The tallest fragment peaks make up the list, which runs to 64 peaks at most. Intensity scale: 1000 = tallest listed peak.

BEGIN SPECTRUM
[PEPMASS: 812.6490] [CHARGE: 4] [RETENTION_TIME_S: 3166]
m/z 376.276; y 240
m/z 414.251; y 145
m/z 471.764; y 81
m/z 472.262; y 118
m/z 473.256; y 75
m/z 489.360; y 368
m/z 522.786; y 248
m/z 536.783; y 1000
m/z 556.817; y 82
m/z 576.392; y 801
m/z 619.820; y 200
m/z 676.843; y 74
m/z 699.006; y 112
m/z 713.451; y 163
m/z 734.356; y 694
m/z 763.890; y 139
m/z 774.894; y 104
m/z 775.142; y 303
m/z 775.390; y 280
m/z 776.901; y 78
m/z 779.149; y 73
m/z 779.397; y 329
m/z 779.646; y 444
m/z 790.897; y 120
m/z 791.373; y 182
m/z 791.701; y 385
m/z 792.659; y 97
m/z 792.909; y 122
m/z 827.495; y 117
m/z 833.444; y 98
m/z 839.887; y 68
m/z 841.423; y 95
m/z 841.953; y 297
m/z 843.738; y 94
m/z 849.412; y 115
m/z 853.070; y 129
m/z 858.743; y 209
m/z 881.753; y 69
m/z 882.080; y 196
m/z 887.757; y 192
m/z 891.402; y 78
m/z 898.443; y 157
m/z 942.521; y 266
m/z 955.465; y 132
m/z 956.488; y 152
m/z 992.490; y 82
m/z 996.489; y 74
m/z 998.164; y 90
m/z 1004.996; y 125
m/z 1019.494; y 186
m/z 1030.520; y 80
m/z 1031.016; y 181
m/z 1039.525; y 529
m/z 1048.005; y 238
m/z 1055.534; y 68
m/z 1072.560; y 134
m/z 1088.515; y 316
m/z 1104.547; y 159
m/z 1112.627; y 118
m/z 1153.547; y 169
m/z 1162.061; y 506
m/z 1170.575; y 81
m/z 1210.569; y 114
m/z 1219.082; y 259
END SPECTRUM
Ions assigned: y1 +K(+229.16) = 376.276, y2 +L = 489.360, y3 +S = 576.392, y4 +H = 713.451, y5 +N = 827.495, y5²⁺ = 414.251, y6 +D = 942.521, y6²⁺ = 471.764, y8 +GI = 1112.627, y8²⁺ = 556.817, y13²⁺ = 841.953, y15²⁺ +ND = 956.488, y17²⁺ +PS(+79.97) = 1088.515, b2 +(+229.16)-NE = 473.256, b6²⁺ = 472.262, b7 +E = 1072.560, b7²⁺ = 536.783, b12²⁺ = 839.887, b21³⁺ = 891.402, y12-NH3²⁺ = 776.901, y13-NH3²⁺ = 833.444, y17-H3PO4²⁺ = 1039.525, b7-NH3 = 1055.534, b9-H3PO4²⁺ = 619.820, b10-H3PO4²⁺ = 676.843, b11-H3PO4²⁺ = 734.356, b12-H3PO4²⁺ = 790.897, b13-H3PO4²⁺ = 841.423, b14-H3PO4²⁺ = 898.443, b15-H3PO4²⁺ = 955.465, b16-H3PO4²⁺ = 1019.494, b17-H3PO4²⁺ = 1048.005, b18-H3PO4²⁺ = 1104.547, b19-H3PO4²⁺ = 1162.061, b20-H3PO4²⁺ = 1219.082
Best match: (+229.16)-NETVRNEPS(+79.97)NDITNNQGIDNHSLK(+229.16) [confident, 99%]
Modified residues: a TMT 6/10/11-plex tag on the N-terminus, phosphorylation on S9 and a TMT 6/10/11-plex tag on K24 | Formula: C125[13C]8H218N39[15N]2O51P | Theoretical neutral mass: 3246.5672 Da | Share of listed intensity explained: 63% | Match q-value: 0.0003 | Source protein: Ribonuclease, putative (PF3D7_0615400, C6KSZ5) | Position in protein: 371-394 | Organism: Plasmodium falciparum | Observed mass: 3246.567 Da | Order not shown by the fragments: N1-E2, T3-N6, P8-S9, N10-D11, T13-Q16, G17-I18

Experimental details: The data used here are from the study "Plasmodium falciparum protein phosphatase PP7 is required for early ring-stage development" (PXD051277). In terms of species, the sample is from Plasmodium falciparum 3D7. Protease for the digest: trypsin. Spectra were acquired by CID fragmentation; the instrument was Orbitrap Eclipse.